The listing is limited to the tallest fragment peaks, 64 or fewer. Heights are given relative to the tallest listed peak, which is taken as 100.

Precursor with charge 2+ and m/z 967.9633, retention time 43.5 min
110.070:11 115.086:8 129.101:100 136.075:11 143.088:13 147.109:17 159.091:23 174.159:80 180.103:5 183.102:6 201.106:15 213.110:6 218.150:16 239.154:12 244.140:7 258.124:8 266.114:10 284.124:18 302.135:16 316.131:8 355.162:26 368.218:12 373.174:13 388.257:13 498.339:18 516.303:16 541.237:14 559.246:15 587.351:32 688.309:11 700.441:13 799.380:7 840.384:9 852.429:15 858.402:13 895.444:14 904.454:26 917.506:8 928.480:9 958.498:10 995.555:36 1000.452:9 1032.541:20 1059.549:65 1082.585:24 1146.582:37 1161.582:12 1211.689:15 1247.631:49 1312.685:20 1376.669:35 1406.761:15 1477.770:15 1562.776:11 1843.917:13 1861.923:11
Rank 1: EATAWETSPM[+15.9949]DIAQGIAK, confident, 99%
Modified residues: oxidation on M10
Precursor mass error: +1.5 ppm
Cleavages seen: 10 of 17
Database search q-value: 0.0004
Precursor neutral mass: 1933.912 Da
Peaks accounted for: 129.101 y1-18, 1059.549 y10, 1247.631 y12, 1146.582 y11, 995.555 y10-64, 1376.669 y13, 587.351 y6, 355.162 b4-18, 1082.585 y11-64, 159.091 imm W, 284.124 b3-18, 302.135 b3, 218.150 y2, 559.246 b5, 541.237 b5-18, 388.257 y4, 373.174 b4, 700.441 y7, 1562.776 y14

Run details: For digestion, trypsin was used.